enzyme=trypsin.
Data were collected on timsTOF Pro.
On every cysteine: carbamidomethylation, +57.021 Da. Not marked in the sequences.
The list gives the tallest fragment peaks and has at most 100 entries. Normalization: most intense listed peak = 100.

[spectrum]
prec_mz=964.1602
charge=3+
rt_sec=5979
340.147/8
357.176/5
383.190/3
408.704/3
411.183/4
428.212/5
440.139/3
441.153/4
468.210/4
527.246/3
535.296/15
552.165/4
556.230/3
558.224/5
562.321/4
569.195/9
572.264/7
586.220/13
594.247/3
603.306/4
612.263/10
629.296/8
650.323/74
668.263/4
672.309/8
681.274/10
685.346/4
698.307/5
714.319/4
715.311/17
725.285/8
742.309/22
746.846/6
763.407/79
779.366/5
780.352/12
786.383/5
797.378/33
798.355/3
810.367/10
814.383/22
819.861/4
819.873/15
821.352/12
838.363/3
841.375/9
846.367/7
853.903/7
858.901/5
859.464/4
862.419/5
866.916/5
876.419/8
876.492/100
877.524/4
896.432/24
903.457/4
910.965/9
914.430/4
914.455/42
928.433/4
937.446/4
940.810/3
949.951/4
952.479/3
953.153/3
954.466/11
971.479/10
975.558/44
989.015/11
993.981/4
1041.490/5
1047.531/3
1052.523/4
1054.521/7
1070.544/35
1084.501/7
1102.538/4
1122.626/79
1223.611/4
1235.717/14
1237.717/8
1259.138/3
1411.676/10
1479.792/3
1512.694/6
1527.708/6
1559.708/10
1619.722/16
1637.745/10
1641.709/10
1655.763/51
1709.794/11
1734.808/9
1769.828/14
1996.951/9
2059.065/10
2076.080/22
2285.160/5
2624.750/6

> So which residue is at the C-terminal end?
Arginine (R).

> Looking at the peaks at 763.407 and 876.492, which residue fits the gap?
Gap 113.085: leucine or isoleucine (L/I), residue mass 113.084.

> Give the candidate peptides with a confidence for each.
QIDAGSGSVVGVNNNNEIFVLIDNVFR (prob. 99%)

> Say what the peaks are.
340.147 is b3-NH3, 357.176 is b3, 411.183 is b4-NH3, 428.212 is b4, 468.210 is b5-NH3, 535.296 is y4, 572.264 is b6, 612.263 is b7-NH3, 650.323 is y5, 698.307 is b8-H2O, 763.407 is y6, 797.378 is b9-H2O, 798.355 is b9-NH3, 859.464 is y7-NH3, 876.492 is y7, 910.965 is y15 2+, 914.455 is b10, 971.479 is b11, 975.558 is y8, 989.015 is y17 2+, 1070.544 is b12, 1122.626 is y9, 1223.611 is y23-NH3 2+, 1235.717 is y10, 1259.138 is y24-NH3 2+, 1637.745 is b17-H2O, 1655.763 is b17, 1996.951 is b20-H2O, 2059.065 is y18-NH3, 2076.080 is y18